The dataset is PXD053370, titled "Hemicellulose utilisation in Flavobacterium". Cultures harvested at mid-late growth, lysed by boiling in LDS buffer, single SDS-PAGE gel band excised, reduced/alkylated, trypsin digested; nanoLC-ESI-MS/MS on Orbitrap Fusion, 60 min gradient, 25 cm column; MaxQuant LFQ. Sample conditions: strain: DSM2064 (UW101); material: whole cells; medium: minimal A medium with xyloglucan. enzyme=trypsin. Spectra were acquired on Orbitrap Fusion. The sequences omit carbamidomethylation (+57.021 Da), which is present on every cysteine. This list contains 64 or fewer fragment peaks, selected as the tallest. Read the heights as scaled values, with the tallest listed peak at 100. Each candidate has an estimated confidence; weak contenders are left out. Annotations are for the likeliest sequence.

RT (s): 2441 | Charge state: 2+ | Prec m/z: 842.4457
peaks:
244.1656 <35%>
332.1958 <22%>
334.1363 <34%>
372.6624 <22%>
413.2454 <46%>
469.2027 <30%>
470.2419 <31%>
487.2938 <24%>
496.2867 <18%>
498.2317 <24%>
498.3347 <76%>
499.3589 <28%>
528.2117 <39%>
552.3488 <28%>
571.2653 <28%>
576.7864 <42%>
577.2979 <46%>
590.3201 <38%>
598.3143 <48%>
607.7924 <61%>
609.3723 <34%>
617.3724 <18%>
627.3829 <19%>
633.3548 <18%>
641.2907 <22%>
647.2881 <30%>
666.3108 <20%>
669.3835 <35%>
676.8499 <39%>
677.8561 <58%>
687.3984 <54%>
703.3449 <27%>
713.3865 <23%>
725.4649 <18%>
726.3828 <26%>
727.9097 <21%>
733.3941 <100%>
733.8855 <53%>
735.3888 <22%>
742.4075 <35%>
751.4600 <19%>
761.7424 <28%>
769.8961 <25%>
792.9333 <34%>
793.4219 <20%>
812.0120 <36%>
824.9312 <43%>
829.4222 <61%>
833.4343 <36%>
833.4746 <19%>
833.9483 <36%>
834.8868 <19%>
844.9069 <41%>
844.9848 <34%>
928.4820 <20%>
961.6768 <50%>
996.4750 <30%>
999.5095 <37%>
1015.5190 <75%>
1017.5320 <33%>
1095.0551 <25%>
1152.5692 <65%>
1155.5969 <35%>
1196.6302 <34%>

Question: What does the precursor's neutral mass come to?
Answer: A neutral mass of 1682.877 Da follows from (m/z − 1.00728) × 2.

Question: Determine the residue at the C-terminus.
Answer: Residue: arginine (R).

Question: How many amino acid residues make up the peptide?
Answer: It has 14 residues.

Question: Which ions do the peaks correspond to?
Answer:
498.3347	y_4
627.3829	y_5
742.4075	y_6
928.4820	y_7
1015.5190	y_8
1152.5692	y_9
576.7864	y_9^2+
676.8499	y_11^2+
733.3941	y_12^2+
332.1958	b_3
669.3835	b_6
609.3723	y_5-18
833.4343	parent-18^2+
833.9483	parent-17^2+
528.2117	WDEP internal

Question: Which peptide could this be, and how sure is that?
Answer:
  FALSLHSWDEPLIR [99%]

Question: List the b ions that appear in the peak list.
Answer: b3 and b6.

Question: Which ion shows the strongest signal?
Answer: Peak at m/z 733.3941, assigned y_12^2+: the last 12 residues (LSLHSWDEPLIR), charge 2+.